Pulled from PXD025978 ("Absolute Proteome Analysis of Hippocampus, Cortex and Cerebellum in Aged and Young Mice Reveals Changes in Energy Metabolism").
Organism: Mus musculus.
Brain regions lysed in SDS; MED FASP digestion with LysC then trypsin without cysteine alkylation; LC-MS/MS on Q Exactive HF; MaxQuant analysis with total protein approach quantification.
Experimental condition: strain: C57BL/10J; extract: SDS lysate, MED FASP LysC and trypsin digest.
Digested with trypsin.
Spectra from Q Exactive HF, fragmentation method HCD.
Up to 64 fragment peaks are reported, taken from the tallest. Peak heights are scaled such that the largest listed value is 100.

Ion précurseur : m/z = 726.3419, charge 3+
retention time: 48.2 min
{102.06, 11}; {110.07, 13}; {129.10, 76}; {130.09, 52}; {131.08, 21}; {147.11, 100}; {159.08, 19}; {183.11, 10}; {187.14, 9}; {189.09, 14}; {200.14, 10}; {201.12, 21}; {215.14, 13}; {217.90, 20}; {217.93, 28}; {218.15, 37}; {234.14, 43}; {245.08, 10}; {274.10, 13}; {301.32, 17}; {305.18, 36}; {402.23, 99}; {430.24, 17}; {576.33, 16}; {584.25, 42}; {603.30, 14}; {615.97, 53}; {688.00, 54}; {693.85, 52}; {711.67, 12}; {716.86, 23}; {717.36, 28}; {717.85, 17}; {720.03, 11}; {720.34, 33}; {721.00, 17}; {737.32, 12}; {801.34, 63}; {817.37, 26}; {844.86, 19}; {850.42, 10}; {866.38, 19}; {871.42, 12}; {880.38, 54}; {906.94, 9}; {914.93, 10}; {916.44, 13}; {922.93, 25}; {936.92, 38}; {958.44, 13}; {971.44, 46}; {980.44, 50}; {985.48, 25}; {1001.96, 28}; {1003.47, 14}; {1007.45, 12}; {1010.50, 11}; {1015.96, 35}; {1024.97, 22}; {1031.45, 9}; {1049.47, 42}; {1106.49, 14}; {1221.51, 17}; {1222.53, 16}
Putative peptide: DTDSSYARRDAFTDSALSAK (0.90)
Mods: none
Formula: C90H141N27O36
Theoretical neutral mass: 2176.0033 Da
Error: +0.3 ppm
Share of listed intensity explained: 54%
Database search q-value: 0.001
Taxon: Mus musculus
Measured neutral mass: 2176.004 Da
Assigned peaks:
y1-H2O: 129.10
y1-NH3: 130.09
internal SA-CO: 131.08
y1: 147.11
internal SA: 159.08
a2: 189.09
y2-H2O: 200.14
y2-NH3: 201.12
y2: 218.15
internal DSA: 274.10
y3: 305.18
y6: 576.33
b10++: 584.25
y17+++: 615.97
y19+++: 688.00
parent-H2O+++: 720.34
b14++: 801.34
b15++: 844.86
b16++: 880.38
b17++: 936.92
b18-H2O++: 971.44
b18++: 980.44
b19-NH3++: 1007.45
b19++: 1015.96
b11-NH3: 1221.51